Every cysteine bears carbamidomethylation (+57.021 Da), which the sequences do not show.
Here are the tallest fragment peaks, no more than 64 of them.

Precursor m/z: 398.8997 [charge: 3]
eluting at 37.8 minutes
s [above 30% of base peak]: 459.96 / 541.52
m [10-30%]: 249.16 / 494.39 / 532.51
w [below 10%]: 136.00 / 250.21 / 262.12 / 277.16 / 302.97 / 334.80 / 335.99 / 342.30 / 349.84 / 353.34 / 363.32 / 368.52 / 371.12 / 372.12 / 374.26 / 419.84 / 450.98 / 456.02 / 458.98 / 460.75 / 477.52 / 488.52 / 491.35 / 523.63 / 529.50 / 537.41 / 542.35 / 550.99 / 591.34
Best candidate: LYSNLLTSRK
Posterior probability: 99%
Theoretical neutral mass: 1193.6768 Da; Precursor error: +0.4 ppm; Intensity explained: 76%; Bond coverage: 4 of 9; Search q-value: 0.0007; Observed mass: 1193.677 Da
Annotated peaks: 491.35 is y_4+; 459.96 is y_8++; 541.52 is y_9++; 277.16 is b_2+; 591.34 is b_5+; 450.98 is y_8-H2O++; 532.51 is y_9-H2O++; 249.16 is a_2+; 136.00 is imm Y

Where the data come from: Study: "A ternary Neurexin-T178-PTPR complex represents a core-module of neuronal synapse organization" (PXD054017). Species listed for the study: Mus musculus and Rattus norvegicus. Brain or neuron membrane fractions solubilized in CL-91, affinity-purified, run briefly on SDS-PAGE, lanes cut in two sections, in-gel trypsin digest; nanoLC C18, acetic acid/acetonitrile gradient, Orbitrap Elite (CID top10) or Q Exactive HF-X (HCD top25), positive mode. Experimental condition: material: brain membrane fraction; treatment: affinity purification with anti-RTN4R; method: Orbitrap Elite, CID top10. Enzyme: trypsin. Fragments were measured at unit resolution, so match them within 0.5 m/z.